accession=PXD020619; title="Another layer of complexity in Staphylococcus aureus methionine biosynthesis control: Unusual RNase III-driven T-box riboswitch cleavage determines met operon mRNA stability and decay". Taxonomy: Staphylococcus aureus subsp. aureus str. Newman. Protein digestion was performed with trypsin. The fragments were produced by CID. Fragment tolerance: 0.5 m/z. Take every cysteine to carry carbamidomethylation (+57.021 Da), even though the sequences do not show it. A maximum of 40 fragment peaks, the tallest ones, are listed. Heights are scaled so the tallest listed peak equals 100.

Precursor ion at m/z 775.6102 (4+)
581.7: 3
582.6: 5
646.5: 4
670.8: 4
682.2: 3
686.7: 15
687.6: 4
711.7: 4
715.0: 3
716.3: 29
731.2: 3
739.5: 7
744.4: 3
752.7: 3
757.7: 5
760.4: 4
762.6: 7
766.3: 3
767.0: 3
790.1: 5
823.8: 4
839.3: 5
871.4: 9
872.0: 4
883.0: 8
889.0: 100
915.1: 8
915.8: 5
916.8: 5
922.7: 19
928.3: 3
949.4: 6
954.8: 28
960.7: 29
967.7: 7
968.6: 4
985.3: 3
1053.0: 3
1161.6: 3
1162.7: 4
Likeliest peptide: GYNTPVFSHQNLYTWGQCTYHVFNR[Label:13C(6)15N(4)]
Confidence in the match: probable, 90%
Competing matches: none found
Molecular formula: C135[13C]6H193N35[15N]4O39S
Explained intensity: 51%
Bond coverage: 5 of 24
Order not shown by the fragments: G1-Y2, P5-L12, T14-R25
Assignments: 790.1 (y12^2+), 871.4 (y13^2+), 889.0 (y21^3+), 922.7 (y22^3+), 954.8 (y23-H2O^3+ or y23-NH3^3+), 960.7 (y23^3+)